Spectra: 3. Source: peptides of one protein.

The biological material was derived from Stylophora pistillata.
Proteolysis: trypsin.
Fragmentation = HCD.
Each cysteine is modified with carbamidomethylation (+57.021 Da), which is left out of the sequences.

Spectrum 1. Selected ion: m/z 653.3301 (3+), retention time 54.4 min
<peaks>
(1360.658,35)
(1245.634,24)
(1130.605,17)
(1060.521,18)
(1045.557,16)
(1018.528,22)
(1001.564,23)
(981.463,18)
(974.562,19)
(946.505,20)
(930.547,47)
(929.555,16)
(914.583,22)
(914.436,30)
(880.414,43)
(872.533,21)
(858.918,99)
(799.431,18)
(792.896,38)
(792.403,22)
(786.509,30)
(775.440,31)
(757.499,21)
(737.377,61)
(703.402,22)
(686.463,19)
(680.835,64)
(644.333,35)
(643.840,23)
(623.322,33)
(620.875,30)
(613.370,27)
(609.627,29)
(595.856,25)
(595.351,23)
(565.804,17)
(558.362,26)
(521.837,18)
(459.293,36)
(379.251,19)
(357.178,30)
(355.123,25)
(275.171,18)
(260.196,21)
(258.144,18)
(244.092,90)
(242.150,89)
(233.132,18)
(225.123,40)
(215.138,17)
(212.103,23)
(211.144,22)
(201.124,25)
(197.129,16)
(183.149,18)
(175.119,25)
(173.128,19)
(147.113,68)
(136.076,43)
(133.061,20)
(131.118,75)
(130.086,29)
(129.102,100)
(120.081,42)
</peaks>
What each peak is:
129.102 y1-H2O
130.086 y1-NH3
147.113 y1
225.123 b2-NH3
242.150 b2
244.092 int(QD)
258.144 y2-NH3
275.171 y2
357.178 b3
379.251 y7^2+
459.293 y4
558.362 y5
565.804 y10^2+
623.322 y11^2+
680.835 y12^2+
686.463 y6
737.377 y13^2+
757.499 y7
792.403 y14-H2O^2+
792.896 y14-NH3^2+
858.918 y15^2+
914.436 y16-NH3^2+
1001.564 y9
1130.605 y10
1245.634 y11
1360.658 y12
Proposed sequence: LQDQLDDEEDAKVALQK, probability 0.99

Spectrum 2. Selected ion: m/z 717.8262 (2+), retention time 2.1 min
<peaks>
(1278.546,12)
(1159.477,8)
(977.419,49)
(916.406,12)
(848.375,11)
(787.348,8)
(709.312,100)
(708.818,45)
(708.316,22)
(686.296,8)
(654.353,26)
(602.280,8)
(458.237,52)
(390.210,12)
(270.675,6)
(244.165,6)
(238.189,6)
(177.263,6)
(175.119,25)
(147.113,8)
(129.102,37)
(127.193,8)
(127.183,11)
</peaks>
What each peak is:
175.119 y1
390.210 y3
458.237 b4
708.818 precursor-H2O^2+
709.312 precursor-NH3^2+
848.375 y7
916.406 b8
977.419 y8
1159.477 b10
1278.546 y11
Proposed sequence: RSVDEAEEENTR, probability 0.99

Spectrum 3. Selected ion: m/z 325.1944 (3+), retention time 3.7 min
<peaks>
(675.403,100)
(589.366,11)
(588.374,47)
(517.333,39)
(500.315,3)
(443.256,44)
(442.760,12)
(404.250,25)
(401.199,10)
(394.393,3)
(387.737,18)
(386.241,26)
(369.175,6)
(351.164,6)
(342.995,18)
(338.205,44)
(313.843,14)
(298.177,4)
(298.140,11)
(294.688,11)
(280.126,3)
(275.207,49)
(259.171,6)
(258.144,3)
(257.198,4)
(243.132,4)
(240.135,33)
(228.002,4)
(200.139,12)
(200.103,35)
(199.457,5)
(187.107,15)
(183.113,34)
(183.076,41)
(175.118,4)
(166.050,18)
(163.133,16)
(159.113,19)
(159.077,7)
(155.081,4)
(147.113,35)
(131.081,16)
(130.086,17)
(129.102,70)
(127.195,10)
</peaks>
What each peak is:
129.102 y1-H2O
130.086 y1-NH3
131.081 int(SA-CO)
147.113 y1
159.077 int(SA)
159.113 int(VS-CO)
183.076 b2-NH3
187.107 int(VS)
200.103 b2
240.135 int(EK-H2O)
243.132 int(LE)
257.198 y2-H2O
258.144 int(EK)
259.171 y4^2+
275.207 y2
294.688 y5^2+
338.205 y6^2+
369.175 b4-NH3
386.241 y3-H2O
387.737 y7^2+
404.250 y3
442.760 y8-H2O^2+
443.256 y8-NH3^2+
517.333 y4
588.374 y5
675.403 y6
Proposed sequence: AQVSALEKK, probability 0.99

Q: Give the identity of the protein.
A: Myosin-10 (Myh10, A0A2B4SU04).